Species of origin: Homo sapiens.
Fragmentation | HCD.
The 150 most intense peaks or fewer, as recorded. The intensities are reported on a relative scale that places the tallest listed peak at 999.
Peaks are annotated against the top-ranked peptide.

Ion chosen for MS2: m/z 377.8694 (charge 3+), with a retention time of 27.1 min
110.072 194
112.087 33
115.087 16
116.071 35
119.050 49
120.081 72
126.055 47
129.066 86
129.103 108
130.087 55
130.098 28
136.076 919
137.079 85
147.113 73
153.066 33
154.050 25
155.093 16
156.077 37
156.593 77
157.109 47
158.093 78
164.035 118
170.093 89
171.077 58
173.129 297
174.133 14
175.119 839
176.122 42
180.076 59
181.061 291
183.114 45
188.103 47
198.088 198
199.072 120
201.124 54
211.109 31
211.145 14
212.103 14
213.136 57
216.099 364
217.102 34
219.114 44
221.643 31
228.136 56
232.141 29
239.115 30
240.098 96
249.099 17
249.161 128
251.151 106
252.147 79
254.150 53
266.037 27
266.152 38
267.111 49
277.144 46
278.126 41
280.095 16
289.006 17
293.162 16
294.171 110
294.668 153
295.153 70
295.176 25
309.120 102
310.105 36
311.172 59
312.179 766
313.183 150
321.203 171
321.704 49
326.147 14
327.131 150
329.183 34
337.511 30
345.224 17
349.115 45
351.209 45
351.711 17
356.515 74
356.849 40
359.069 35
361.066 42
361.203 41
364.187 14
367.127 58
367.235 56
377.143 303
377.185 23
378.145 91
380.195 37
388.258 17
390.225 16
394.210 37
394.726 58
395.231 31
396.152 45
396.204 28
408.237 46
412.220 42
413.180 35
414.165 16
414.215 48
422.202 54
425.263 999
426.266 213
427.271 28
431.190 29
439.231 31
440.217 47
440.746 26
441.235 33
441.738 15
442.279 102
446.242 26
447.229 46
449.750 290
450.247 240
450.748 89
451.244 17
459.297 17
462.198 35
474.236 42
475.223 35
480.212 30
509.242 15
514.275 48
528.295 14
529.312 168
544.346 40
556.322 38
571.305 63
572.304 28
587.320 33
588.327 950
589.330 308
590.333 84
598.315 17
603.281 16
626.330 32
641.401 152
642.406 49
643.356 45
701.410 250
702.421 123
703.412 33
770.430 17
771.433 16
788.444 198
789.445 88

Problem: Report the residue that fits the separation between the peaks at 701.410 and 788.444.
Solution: The match is serine (S): gap 87.034, residue mass 87.032.

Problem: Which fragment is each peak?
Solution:
- 425.26: y3
- 588.33: y4
- 136.08: immonium Y
- 175.12: y1
- 312.18: y2
- 216.10: b2
- 589.33: y4 13C
- 173.13: int(SL-CO)
- 449.75: y7-H2O++
- 701.41: y5
- 426.27: y3 13C
- 198.09: b2-H2O
- 788.44: y6
- 110.07: immonium H
- 294.67: y4++
- 327.13: b3-NH3
- 313.18: y2 13C
- 199.07: b2-NH3
- 294.17: y2-H2O
- 251.15: int(LH)
- 789.45: y6 13C
- 137.08: immonium Y 13C
- 590.33: y4 13C2
- 158.09: y1-NH3
- 156.59: y2++
- 295.15: y2-NH3
- 571.31: y4-NH3
- 311.17: int(QSL-H2O)
- 394.73: y6++
- 213.14: y3++
- 201.12: int(SL)
- 414.22: int(YLH)
- 514.28: y8-NH3++
- 157.11: y1-H2O
- 188.10: a2
- 408.24: y3-NH3
- 183.11: int(SL-H2O)
- 351.21: y5++
- 176.12: y1 13C
- 413.18: b4-H2O
- 217.10: b2 13C
- 329.18: int(QSL)
- 112.09: immonium R-NH3
- 395.23: y6++ 13C
- 431.19: b4
- 572.30: y4-NH3 13C
- 427.27: y3 13C2
- 295.18: y2-H2O 13C
- 770.43: y6-H2O
- 351.71: y5++ 13C
- 771.43: y6-H2O 13C
- 414.17: b4-NH3
- 174.13: int(SL-CO) 13C
- 364.19: int(SLY)
- 326.15: b3-H2O

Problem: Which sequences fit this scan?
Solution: SQQSLYLHR
Certainty: confident, 99%

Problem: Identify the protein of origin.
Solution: Tripartite motif-containing protein 16-like protein (TRIM16L, Q309B1), residues 204 to 212 (not unique: other genes encoding it, 1).

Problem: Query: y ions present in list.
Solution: y1, y2, y3, y4, y5 and y6.

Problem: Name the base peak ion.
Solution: The ion observed at m/z 425.263 is y3. It represents the last 3 residues (LHR), charge 1+.

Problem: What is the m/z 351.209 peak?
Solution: Identity of m/z 351.209: y5++ - the last 5 residues (LYLHR), charge 2+.